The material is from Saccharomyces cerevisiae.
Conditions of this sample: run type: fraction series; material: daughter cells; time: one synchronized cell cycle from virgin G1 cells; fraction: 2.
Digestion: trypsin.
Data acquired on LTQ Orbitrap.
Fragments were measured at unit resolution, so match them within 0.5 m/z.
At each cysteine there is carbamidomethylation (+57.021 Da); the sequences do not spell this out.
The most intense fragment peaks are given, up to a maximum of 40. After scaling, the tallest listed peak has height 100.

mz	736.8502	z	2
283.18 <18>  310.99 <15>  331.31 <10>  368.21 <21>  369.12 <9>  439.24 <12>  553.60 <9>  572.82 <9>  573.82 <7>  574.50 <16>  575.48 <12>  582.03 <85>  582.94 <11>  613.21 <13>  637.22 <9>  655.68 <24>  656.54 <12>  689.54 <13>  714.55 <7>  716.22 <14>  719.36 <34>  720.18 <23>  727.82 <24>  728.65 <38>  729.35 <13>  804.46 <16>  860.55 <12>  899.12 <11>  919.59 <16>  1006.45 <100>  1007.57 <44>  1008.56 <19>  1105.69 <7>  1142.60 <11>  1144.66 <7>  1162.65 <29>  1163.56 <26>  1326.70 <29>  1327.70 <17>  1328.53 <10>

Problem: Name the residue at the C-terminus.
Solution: K = lysine.

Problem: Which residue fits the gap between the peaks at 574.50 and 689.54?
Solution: The residue mass of aspartate (D) is 115.03, which matches the gap of 115.04.

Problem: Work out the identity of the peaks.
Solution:
331.31 → y3 +AIK
574.50 → y5 +KD
689.54 → y6 +D
804.46 → y7 +D
919.59 → y8 +D
1006.45 → y9 +S
1105.69 → y10 +V
553.60 → y10²⁺
1162.65 → y11 +G
582.03 → y11²⁺
655.68 → y12²⁺ +F
310.99 → b2 +YF
368.21 → b3 +G
1142.60 → b10
1326.70 → b12 +AI
1144.66 → y11-H2O
283.18 → a2
439.24 → a4
727.82 → parent-H2O²⁺
1007.57 → y9 isotope
1163.56 → y11 isotope
1327.70 → b12 isotope

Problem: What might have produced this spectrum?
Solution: YFGVSDDDKDAIK [confident]

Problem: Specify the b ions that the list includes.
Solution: b2, b3, b10 and b12.

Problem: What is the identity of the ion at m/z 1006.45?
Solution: The annotation at m/z 1006.45 is y9, which stands for the last 9 residues (SDDDKDAIK), charge 1+.

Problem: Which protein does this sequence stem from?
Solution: Protein AIR2 (AIR2, Q12476), residues 45 to 57.